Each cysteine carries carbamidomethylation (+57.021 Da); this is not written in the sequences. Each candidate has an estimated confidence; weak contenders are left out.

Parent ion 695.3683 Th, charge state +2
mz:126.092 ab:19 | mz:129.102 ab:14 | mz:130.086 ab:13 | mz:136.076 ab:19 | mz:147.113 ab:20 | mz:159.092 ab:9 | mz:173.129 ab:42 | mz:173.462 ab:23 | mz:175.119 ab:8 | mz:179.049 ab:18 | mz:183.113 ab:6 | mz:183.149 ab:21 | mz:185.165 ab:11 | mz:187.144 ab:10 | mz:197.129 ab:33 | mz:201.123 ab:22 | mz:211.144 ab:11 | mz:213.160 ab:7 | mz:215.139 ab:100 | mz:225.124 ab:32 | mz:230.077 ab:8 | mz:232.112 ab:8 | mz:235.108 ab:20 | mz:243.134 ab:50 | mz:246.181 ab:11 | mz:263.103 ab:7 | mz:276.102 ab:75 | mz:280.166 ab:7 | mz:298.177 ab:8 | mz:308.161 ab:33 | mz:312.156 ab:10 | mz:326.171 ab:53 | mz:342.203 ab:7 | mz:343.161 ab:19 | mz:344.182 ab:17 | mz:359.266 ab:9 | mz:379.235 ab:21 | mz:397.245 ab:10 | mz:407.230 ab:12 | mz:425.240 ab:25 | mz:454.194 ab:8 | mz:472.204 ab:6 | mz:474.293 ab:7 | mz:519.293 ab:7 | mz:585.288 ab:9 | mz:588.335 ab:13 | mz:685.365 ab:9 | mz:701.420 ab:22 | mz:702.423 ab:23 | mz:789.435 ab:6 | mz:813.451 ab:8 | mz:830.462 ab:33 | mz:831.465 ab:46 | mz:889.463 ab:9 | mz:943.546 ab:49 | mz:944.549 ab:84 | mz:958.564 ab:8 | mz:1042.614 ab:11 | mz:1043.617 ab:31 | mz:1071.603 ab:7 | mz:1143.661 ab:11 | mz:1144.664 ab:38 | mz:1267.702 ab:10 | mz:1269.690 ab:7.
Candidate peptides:
1) EMSVLELNDLVK 0.99
PTMs: none
Theoretical neutral mass: 1388.7221 Da
Precursor error: -0.1 ppm
Matched intensity: 15%
Cleavages seen: 9 of 11
Neutral mass: 1388.722 Da
Fragment ions:
129.102	y(1)-H2O
130.086	y(1)-NH3
147.113	y(1)
246.181	y(2)
359.266	y(3)
474.293	y(4)
588.335	y(5)
701.420	y(6)
830.462	y(7)
943.546	y(8)
1042.614	y(9)

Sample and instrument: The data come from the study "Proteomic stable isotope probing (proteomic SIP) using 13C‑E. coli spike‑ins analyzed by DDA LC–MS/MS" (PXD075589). Fecal and culture pellets lysed in SDS/DTT with sonication, TCA/acetone precipitation, urea resolubilisation, iodoacetamide alkylation, FASP trypsin digestion, desalting; spike-in mixes analysed by nanoLC-MS/MS (XSelect CSH C18) on Orbitrap Fusion in DDA mode. Proteins were digested with trypsin. Instrument: Orbitrap Fusion (fragmentation by HCD).